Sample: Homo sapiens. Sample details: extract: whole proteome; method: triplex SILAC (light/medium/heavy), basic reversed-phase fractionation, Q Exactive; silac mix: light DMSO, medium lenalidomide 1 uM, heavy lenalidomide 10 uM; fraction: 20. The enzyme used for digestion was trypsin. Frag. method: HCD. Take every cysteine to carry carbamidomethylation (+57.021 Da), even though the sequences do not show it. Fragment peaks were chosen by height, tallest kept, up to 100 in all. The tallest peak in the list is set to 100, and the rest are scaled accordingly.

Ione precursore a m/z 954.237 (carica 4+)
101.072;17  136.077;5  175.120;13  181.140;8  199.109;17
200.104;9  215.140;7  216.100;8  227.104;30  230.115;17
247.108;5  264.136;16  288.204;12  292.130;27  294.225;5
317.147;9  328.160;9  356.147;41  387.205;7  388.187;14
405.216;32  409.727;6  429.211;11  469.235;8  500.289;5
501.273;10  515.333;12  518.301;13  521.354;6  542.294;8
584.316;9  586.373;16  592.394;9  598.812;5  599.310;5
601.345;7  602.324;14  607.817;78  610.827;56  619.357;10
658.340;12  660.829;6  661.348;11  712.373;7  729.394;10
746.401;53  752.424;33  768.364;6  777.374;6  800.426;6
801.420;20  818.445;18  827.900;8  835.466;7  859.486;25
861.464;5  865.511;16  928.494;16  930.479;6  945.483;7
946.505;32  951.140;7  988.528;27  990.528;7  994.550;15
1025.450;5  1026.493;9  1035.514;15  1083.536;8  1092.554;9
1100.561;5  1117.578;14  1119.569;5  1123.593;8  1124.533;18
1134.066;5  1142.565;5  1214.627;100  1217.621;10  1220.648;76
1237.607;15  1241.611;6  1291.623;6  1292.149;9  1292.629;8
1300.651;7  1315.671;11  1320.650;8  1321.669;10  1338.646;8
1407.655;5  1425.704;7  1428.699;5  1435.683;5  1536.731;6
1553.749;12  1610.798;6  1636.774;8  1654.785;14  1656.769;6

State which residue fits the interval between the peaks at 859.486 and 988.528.
A difference of 129.042 is observed; it matches glutamate (E), residue mass 129.043.

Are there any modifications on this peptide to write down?
No, nothing to report.

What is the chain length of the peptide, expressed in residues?
33 residues in total.

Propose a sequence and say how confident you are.
QYLLTQAQPGPWEYHSAVLTSQTPEEICANIIR
How sure: 0.99

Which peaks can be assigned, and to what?
175.120 = y1, 288.204 = y2, 515.333 = y4, 586.373 = y5, 746.401 = y6, 859.486 = y7, 988.528 = y8, 1117.578 = y9, 1214.627 = y10, 607.817 = y10++, 1315.671 = y11, 658.340 = y11++, 292.130 = b2, 405.216 = b3, 518.301 = b4, 818.445 = b7, 946.505 = b8, 1035.514 = b18++, 1300.651 = b23++, 598.812 = y10-H2O++, 599.310 = y10-NH3++, 387.205 = b3-H2O, 388.187 = b3-NH3, 500.289 = b4-H2O, 501.273 = b4-NH3, 602.324 = b5-NH3, 729.394 = b6-H2O, 801.420 = b7-NH3, 928.494 = b8-H2O, 1134.066 = b20-NH3++, 1241.611 = b22-NH3++, 101.072 = a1, 264.136 = a2, 199.109 = int(TP), 200.104 = int(QA), 215.140 = int(LT), 216.100 = int(SQ), 227.104 = int(PE), 230.115 = int(TQ), 317.147 = int(TSQ), 356.147 = int(PEE), 429.211 = int(TQAQ), 469.235 = int(PEEI), 136.077 = imm Y

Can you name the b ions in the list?
b2, b3, b4, b7, b8, b18 and b23.

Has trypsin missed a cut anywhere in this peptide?
Missed sites: 0.

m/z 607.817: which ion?
Peak m/z 607.817 -> y10++: the last 10 residues (PEEICANIIR), charge 2+.